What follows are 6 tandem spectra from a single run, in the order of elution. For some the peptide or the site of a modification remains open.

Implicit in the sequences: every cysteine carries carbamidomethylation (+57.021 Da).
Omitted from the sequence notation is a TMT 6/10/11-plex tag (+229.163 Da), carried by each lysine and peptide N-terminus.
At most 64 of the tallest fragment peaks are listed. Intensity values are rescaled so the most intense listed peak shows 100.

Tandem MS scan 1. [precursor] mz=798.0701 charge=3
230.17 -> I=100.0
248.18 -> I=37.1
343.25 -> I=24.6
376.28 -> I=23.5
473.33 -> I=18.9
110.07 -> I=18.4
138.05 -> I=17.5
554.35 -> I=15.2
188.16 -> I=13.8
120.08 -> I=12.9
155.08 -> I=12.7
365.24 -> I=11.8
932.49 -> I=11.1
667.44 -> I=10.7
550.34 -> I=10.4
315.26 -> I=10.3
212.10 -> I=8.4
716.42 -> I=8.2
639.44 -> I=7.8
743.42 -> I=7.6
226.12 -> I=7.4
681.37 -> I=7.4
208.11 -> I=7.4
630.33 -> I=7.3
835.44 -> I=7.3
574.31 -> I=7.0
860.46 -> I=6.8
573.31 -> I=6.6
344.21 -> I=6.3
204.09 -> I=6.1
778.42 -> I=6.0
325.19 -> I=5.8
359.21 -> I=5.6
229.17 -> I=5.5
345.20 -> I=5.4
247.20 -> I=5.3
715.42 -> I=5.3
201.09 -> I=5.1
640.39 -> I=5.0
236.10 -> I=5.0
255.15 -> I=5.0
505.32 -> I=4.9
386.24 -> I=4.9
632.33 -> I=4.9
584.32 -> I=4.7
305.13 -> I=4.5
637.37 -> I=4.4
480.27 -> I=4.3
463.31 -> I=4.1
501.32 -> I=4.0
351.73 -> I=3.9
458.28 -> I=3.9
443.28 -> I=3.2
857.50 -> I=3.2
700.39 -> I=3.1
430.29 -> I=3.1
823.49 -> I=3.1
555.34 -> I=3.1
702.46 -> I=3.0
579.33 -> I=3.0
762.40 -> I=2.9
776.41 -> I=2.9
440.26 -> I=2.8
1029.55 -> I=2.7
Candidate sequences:
1. LPNLSS(ph)PSAEGPPGPPSGPAPR selected as M+1 [tentative, 60%]
2. LPNLS(ph)SPSAEGPPGPPSGPAPR selected as M+1 [speculative, 30%]
3. LPNLSSPS(ph)AEGPPGPPSGPAPR selected as M+1 [speculative, 5%]
The site of the modification is ambiguous.
Fragment annotation under the best match:
230.17 -> I=100.0 (intact tag)
248.18 -> I=37.1 (?)
343.25 -> I=24.6 (b1)
376.28 -> I=23.5 (?)
473.33 -> I=18.9 (?)
110.07 -> I=18.4 (?)
138.05 -> I=17.5 (?)
554.35 -> I=15.2 (b3)
188.16 -> I=13.8 (?)
120.08 -> I=12.9 (?)
155.08 -> I=12.7 (?)
365.24 -> I=11.8 (?)
932.49 -> I=11.1 (y10)
667.44 -> I=10.7 (b4)
550.34 -> I=10.4 (?)
315.26 -> I=10.3 (a1)
212.10 -> I=8.4 (?)
716.42 -> I=8.2 (?)
639.44 -> I=7.8 (a4)
743.42 -> I=7.6 (?)
226.12 -> I=7.4 (?)
681.37 -> I=7.4 (y7)
208.11 -> I=7.4 (?)
630.33 -> I=7.3 (?)
835.44 -> I=7.3 (y9)
574.31 -> I=7.0 (?)
860.46 -> I=6.8 (?)
573.31 -> I=6.6 (?)
344.21 -> I=6.3 (?)
204.09 -> I=6.1 (?)
778.42 -> I=6.0 (y8)
325.19 -> I=5.8 (?)
359.21 -> I=5.6 (?)
229.17 -> I=5.5 (?)
345.20 -> I=5.4 (?)
247.20 -> I=5.3 (?)
715.42 -> I=5.3 (?)
201.09 -> I=5.1 (?)
640.39 -> I=5.0 (?)
236.10 -> I=5.0 (?)
255.15 -> I=5.0 (y2-NH3)
505.32 -> I=4.9 (?)
386.24 -> I=4.9 (?)
632.33 -> I=4.9 (?)
584.32 -> I=4.7 (y6)
305.13 -> I=4.5 (?)
637.37 -> I=4.4 (?)
480.27 -> I=4.3 (?)
463.31 -> I=4.1 (?)
501.32 -> I=4.0 (?)
351.73 -> I=3.9 (?)
458.28 -> I=3.9 (?)
443.28 -> I=3.2 (?)
857.50 -> I=3.2 (?)
700.39 -> I=3.1 (?)
430.29 -> I=3.1 (?)
823.49 -> I=3.1 (b6-H3PO4)
555.34 -> I=3.1 (?)
702.46 -> I=3.0 (?)
579.33 -> I=3.0 (?)
762.40 -> I=2.9 (?)
776.41 -> I=2.9 (?)
440.26 -> I=2.8 (y4)
1029.55 -> I=2.7 (y11)

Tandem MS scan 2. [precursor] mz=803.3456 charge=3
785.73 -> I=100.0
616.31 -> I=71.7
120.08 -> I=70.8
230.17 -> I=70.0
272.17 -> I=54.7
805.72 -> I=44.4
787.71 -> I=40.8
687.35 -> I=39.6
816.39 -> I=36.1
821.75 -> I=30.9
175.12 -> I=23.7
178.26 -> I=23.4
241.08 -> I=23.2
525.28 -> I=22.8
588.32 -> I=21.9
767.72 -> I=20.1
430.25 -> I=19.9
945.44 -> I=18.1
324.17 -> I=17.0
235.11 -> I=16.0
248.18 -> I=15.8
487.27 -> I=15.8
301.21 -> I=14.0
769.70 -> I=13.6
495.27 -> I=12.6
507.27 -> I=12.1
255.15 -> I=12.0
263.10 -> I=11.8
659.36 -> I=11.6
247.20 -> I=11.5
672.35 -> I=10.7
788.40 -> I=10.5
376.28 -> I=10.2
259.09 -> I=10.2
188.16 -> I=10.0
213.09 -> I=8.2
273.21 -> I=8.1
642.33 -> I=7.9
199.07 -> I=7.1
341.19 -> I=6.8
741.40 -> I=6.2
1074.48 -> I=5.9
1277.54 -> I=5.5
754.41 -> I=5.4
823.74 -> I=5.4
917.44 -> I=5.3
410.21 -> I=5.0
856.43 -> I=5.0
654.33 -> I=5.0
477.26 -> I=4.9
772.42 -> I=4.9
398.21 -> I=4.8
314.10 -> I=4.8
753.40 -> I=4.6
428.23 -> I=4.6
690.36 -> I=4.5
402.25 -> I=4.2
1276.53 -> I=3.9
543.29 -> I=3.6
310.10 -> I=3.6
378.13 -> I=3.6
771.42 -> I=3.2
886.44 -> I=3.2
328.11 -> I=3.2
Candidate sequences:
1. AEGEAEEESDFDVFPSS(ph)PR selected as M+1 [good, 95%]
Fragment annotation:
785.73 -> I=100.0 (?)
616.31 -> I=71.7 (b4)
120.08 -> I=70.8 (imm. F)
230.17 -> I=70.0 (intact tag)
272.17 -> I=54.7 (y2)
805.72 -> I=44.4 (?)
787.71 -> I=40.8 (?)
687.35 -> I=39.6 (b5)
816.39 -> I=36.1 (b6)
821.75 -> I=30.9 (?)
175.12 -> I=23.7 (y1)
178.26 -> I=23.4 (?)
241.08 -> I=23.2 (internal-EE-H2O)
525.28 -> I=22.8 (y5-H3PO4)
588.32 -> I=21.9 (a4)
767.72 -> I=20.1 (?)
430.25 -> I=19.9 (b2)
945.44 -> I=18.1 (b7)
324.17 -> I=17.0 (?)
235.11 -> I=16.0 (internal-DF-CO)
248.18 -> I=15.8 (?)
487.27 -> I=15.8 (b3)
301.21 -> I=14.0 (b1)
769.70 -> I=13.6 (?)
495.27 -> I=12.6 (?)
507.27 -> I=12.1 (?)
255.15 -> I=12.0 (y2-NH3)
263.10 -> I=11.8 (internal-DF)
659.36 -> I=11.6 (a5)
247.20 -> I=11.5 (?)
672.35 -> I=10.7 (y6-H3PO4)
788.40 -> I=10.5 (a6)
376.28 -> I=10.2 (?)
259.09 -> I=10.2 (internal-EE)
188.16 -> I=10.0 (?)
213.09 -> I=8.2 (?)
273.21 -> I=8.1 (a1)
642.33 -> I=7.9 (?)
199.07 -> I=7.1 (?)
341.19 -> I=6.8 (y3-H3PO4)
741.40 -> I=6.2 (?)
1074.48 -> I=5.9 (b8)
1277.54 -> I=5.5 (b10 M+1)
754.41 -> I=5.4 (?)
823.74 -> I=5.4 (?)
917.44 -> I=5.3 (a7)
410.21 -> I=5.0 (?)
856.43 -> I=5.0 (?)
654.33 -> I=5.0 (?)
477.26 -> I=4.9 (?)
772.42 -> I=4.9 (y7-H3PO4 M+1)
398.21 -> I=4.8 (?)
314.10 -> I=4.8 (?)
753.40 -> I=4.6 (?)
428.23 -> I=4.6 (y4-H3PO4)
690.36 -> I=4.5 (?)
402.25 -> I=4.2 (a2)
1276.53 -> I=3.9 (b10)
543.29 -> I=3.6 (?)
310.10 -> I=3.6 (?)
378.13 -> I=3.6 (internal-DFD)
771.42 -> I=3.2 (y7-H3PO4)
886.44 -> I=3.2 (y8-H3PO4)
328.11 -> I=3.2 (?)

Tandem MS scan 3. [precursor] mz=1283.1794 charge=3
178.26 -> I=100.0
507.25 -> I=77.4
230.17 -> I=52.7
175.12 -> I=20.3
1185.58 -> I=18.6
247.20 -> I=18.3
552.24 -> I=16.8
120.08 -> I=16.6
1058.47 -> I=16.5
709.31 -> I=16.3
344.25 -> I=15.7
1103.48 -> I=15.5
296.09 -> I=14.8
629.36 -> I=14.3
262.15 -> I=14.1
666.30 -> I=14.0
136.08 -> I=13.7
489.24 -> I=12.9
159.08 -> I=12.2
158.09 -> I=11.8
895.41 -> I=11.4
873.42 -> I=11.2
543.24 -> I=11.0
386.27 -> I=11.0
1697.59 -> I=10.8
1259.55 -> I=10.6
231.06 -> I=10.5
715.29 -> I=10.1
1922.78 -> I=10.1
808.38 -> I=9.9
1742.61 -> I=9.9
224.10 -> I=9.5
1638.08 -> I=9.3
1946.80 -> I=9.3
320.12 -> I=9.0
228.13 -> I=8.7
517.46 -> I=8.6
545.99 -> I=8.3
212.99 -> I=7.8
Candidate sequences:
1. RSSS(ph)EDDDLDVESDFDDAS(ph)INSYSVSDGSTSR selected as M+1 [speculative, 20%]
2. RSSS(ph)EDDDLDVES(ph)DFDDASINSYSVSDGSTSR selected as M+1 [speculative, 20%]
3. RSS(ph)SEDDDLDVESDFDDAS(ph)INSYSVSDGSTSR selected as M+1 [speculative, 10%]
4. RSS(ph)SEDDDLDVES(ph)DFDDASINSYSVSDGSTSR selected as M+1 [speculative, 10%]
5. anything else [tentative, 40%]
The site of the modification is ambiguous.
Fragment annotation under the best match:
178.26 -> I=100.0 (?)
507.25 -> I=77.4 (y5)
230.17 -> I=52.7 (intact tag)
175.12 -> I=20.3 (y1)
1185.58 -> I=18.6 (?)
247.20 -> I=18.3 (?)
552.24 -> I=16.8 (b8-H3PO4(2+))
120.08 -> I=16.6 (imm. F)
1058.47 -> I=16.5 (y10)
709.31 -> I=16.3 (y7)
344.25 -> I=15.7 (?)
1103.48 -> I=15.5 (b8-H3PO4)
296.09 -> I=14.8 (?)
629.36 -> I=14.3 (b4-H3PO4)
262.15 -> I=14.1 (y2)
666.30 -> I=14.0 (b10-H3PO4(2+))
136.08 -> I=13.7 (imm. Y)
489.24 -> I=12.9 (y5-H2O)
159.08 -> I=12.2 (?)
158.09 -> I=11.8 (y1-NH3)
895.41 -> I=11.4 (y9)
873.42 -> I=11.2 (b6-H3PO4)
543.24 -> I=11.0 (?)
386.27 -> I=11.0 (b1)
1697.59 -> I=10.8 (?)
1259.55 -> I=10.6 (y12)
231.06 -> I=10.5 (internal-DD)
715.29 -> I=10.1 (b10(2+))
1922.78 -> I=10.1 (?)
808.38 -> I=9.9 (y8)
1742.61 -> I=9.9 (?)
224.10 -> I=9.5 (?)
1638.08 -> I=9.3 (?)
1946.80 -> I=9.3 (?)
320.12 -> I=9.0 (?)
228.13 -> I=8.7 (internal-IN)
517.46 -> I=8.6 (?)
545.99 -> I=8.3 (?)
212.99 -> I=7.8 (?)

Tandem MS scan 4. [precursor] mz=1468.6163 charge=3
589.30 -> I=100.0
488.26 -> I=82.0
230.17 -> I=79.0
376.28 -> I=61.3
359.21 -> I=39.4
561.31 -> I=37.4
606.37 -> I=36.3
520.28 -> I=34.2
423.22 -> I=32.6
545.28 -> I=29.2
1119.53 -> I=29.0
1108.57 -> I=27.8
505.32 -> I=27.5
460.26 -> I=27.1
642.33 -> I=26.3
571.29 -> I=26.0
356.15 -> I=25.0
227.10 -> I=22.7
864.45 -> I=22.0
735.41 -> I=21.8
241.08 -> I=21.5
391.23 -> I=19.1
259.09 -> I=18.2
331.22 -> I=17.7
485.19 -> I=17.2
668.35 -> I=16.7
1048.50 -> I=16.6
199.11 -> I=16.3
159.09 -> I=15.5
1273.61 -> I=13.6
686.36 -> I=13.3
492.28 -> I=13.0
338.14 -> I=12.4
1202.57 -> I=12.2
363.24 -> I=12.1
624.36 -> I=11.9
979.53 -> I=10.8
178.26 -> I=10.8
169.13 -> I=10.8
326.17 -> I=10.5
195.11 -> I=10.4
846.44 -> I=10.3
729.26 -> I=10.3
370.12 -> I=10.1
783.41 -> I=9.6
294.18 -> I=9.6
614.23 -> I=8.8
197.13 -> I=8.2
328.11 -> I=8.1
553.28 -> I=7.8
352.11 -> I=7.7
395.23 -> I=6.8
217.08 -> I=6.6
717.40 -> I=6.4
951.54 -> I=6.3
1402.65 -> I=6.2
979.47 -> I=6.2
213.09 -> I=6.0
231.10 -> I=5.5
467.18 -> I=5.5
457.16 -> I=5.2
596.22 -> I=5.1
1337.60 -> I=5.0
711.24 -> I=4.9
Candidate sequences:
1. EETPPPVEPEEEEDTEDAGLDDWEAM(ox)AS(ph)DEETEK selected as M+1 [good, 90%]
Fragment annotation:
589.30 -> I=100.0 (b3)
488.26 -> I=82.0 (b2)
230.17 -> I=79.0 (intact tag)
376.28 -> I=61.3 (y1)
359.21 -> I=39.4 (b1)
561.31 -> I=37.4 (a3)
606.37 -> I=36.3 (y3)
520.28 -> I=34.2 (internal-PPPVE)
423.22 -> I=32.6 (internal-PPVE)
545.28 -> I=29.2 (?)
1119.53 -> I=29.0 (y8-H3PO4)
1108.57 -> I=27.8 (b8)
505.32 -> I=27.5 (y2)
460.26 -> I=27.1 (a2)
642.33 -> I=26.3 (?)
571.29 -> I=26.0 (b3-H2O)
356.15 -> I=25.0 (internal-EPE)
227.10 -> I=22.7 (internal-EP)
864.45 -> I=22.0 (y5)
735.41 -> I=21.8 (y4)
241.08 -> I=21.5 (internal-EE-H2O)
391.23 -> I=19.1 (internal-PPPV)
259.09 -> I=18.2 (internal-EE)
331.22 -> I=17.7 (a1)
485.19 -> I=17.2 (internal-EPEE)
668.35 -> I=16.7 (b4-H2O)
1048.50 -> I=16.6 (y7-H3PO4)
199.11 -> I=16.3 (internal-TP)
159.09 -> I=15.5 (imm. W)
1273.61 -> I=13.6 (?)
686.36 -> I=13.3 (b4)
492.28 -> I=13.0 (?)
338.14 -> I=12.4 (internal-EPE-H2O)
1202.57 -> I=12.2 (?)
363.24 -> I=12.1 (?)
624.36 -> I=11.9 (?)
979.53 -> I=10.8 (b7)
178.26 -> I=10.8 (?)
169.13 -> I=10.8 (internal-PV-CO)
326.17 -> I=10.5 (internal-PVE)
195.11 -> I=10.4 (internal-PP)
846.44 -> I=10.3 (y5-H2O)
729.26 -> I=10.3 (internal-PEEEED)
370.12 -> I=10.1 (?)
783.41 -> I=9.6 (b5)
294.18 -> I=9.6 (internal-PPV)
614.23 -> I=8.8 (internal-PEEEE)
197.13 -> I=8.2 (internal-PV)
328.11 -> I=8.1 (?)
553.28 -> I=7.8 (?)
352.11 -> I=7.7 (?)
395.23 -> I=6.8 (?)
217.08 -> I=6.6 (internal-DT)
717.40 -> I=6.4 (y4-H2O)
951.54 -> I=6.3 (a7)
1402.65 -> I=6.2 (?)
979.47 -> I=6.2 (y6)
213.09 -> I=6.0 (internal-ET-H2O)
231.10 -> I=5.5 (internal-ET)
467.18 -> I=5.5 (?)
457.16 -> I=5.2 (?)
596.22 -> I=5.1 (?)
1337.60 -> I=5.0 (y10-H3PO4)
711.24 -> I=4.9 (?)

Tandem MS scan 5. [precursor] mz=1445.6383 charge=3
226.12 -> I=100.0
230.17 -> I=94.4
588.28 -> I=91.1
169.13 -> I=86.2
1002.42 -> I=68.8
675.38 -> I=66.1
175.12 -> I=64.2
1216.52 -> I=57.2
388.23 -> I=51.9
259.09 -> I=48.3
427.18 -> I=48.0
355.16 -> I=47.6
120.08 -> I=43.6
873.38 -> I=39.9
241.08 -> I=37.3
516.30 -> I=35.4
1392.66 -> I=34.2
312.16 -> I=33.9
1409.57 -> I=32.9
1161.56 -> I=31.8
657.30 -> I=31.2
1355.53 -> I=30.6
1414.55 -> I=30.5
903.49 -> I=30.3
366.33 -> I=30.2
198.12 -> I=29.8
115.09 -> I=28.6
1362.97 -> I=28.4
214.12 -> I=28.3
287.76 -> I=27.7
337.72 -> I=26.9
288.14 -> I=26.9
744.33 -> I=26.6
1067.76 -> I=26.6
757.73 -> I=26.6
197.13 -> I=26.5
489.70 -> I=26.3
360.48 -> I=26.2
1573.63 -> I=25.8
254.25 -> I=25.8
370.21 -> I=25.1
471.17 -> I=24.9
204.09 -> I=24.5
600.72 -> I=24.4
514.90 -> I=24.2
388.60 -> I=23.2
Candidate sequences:
1. ENDS(ph)SEEVDVFQGSSPVDDIPQEETEEEEVSTVNVR selected as M+2 [tentative, 50%]
2. ENDSS(ph)EEVDVFQGSSPVDDIPQEETEEEEVSTVNVR selected as M+2 [tentative, 40%]
The site of the modification is ambiguous.
Fragment annotation under the best match:
226.12 -> I=100.0 (?)
230.17 -> I=94.4 (intact tag)
588.28 -> I=91.1 (b3)
169.13 -> I=86.2 (?)
1002.42 -> I=68.8 (b7-H3PO4)
675.38 -> I=66.1 (y6)
175.12 -> I=64.2 (y1)
1216.52 -> I=57.2 (b9-H3PO4)
388.23 -> I=51.9 (y3)
259.09 -> I=48.3 (?)
427.18 -> I=48.0 (internal-PVDD)
355.16 -> I=47.6 (internal-PQE)
120.08 -> I=43.6 (imm. F)
873.38 -> I=39.9 (b6-H3PO4)
241.08 -> I=37.3 (?)
516.30 -> I=35.4 (?)
1392.66 -> I=34.2 (?)
312.16 -> I=33.9 (internal-PVD)
1409.57 -> I=32.9 (?)
1161.56 -> I=31.8 (?)
657.30 -> I=31.2 (b4-H3PO4)
1355.53 -> I=30.6 (?)
1414.55 -> I=30.5 (?)
903.49 -> I=30.3 (y8)
366.33 -> I=30.2 (?)
198.12 -> I=29.8 (?)
115.09 -> I=28.6 (?)
1362.97 -> I=28.4 (?)
214.12 -> I=28.3 (?)
287.76 -> I=27.7 (?)
337.72 -> I=26.9 (?)
288.14 -> I=26.9 (?)
744.33 -> I=26.6 (b5-H3PO4)
1067.76 -> I=26.6 (?)
757.73 -> I=26.6 (?)
197.13 -> I=26.5 (?)
489.70 -> I=26.3 (?)
360.48 -> I=26.2 (?)
1573.63 -> I=25.8 (?)
254.25 -> I=25.8 (?)
370.21 -> I=25.1 (?)
471.17 -> I=24.9 (?)
204.09 -> I=24.5 (?)
600.72 -> I=24.4 (?)
514.90 -> I=24.2 (?)
388.60 -> I=23.2 (?)

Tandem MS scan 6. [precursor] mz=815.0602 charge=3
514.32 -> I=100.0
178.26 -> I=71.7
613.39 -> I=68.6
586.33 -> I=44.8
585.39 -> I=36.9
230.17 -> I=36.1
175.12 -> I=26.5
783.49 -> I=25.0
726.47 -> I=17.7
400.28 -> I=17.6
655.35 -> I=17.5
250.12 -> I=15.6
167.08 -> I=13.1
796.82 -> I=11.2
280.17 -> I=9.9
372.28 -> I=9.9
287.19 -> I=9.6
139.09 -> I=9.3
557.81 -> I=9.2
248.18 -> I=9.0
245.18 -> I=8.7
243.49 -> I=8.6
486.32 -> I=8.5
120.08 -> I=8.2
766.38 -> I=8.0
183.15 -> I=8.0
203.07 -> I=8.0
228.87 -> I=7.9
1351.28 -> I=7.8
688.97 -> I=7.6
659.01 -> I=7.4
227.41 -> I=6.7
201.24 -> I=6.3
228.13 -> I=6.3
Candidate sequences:
1. GLNVIGASDQS(ph)PLQS(ph)PSNLR selected as M+1 [tentative, 55%]
2. GLNVIGAS(ph)DQSPLQS(ph)PSNLR selected as M+1 [speculative, 30%]
The site of the modification is ambiguous.
Fragment annotation under the best match:
514.32 -> I=100.0 (b3)
178.26 -> I=71.7 (?)
613.39 -> I=68.6 (b4)
586.33 -> I=44.8 (y5)
585.39 -> I=36.9 (a4)
230.17 -> I=36.1 (intact tag)
175.12 -> I=26.5 (y1)
783.49 -> I=25.0 (b6)
726.47 -> I=17.7 (b5)
400.28 -> I=17.6 (b2)
655.35 -> I=17.5 (y6-H3PO4)
250.12 -> I=15.6 (?)
167.08 -> I=13.1 (?)
796.82 -> I=11.2 (?)
280.17 -> I=9.9 (?)
372.28 -> I=9.9 (a2)
287.19 -> I=9.6 (b1)
139.09 -> I=9.3 (?)
557.81 -> I=9.2 (?)
248.18 -> I=9.0 (?)
245.18 -> I=8.7 (?)
243.49 -> I=8.6 (?)
486.32 -> I=8.5 (a3)
120.08 -> I=8.2 (?)
766.38 -> I=8.0 (?)
183.15 -> I=8.0 (?)
203.07 -> I=8.0 (internal-SD)
228.87 -> I=7.9 (?)
1351.28 -> I=7.8 (?)
688.97 -> I=7.6 (?)
659.01 -> I=7.4 (?)
227.41 -> I=6.7 (?)
201.24 -> I=6.3 (?)
228.13 -> I=6.3 (internal-LN)

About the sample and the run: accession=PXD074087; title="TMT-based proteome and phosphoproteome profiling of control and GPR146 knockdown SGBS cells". Sample species: Homo sapiens. The study asks how the orphan receptor GPR146 shapes protein abundance and phosphorylation signalling in human SGBS preadipocytes. Control and GPR146 knockdown cells (three replicates each) were multiplexed with TMT6plex and analysed as total proteome input and as TiO2-enriched phosphopeptides, each fractionated by high-pH reversed phase. The sample: strain: SGBS; material: preadipocyte cells; extract: TiO2-enriched phosphopeptides; multiplexed conditions: control and GPR146 knockdown, 3 replicates each. Proteins were digested with trypsin. Recorded with HCD fragmentation (instrument: Orbitrap Fusion Lumos).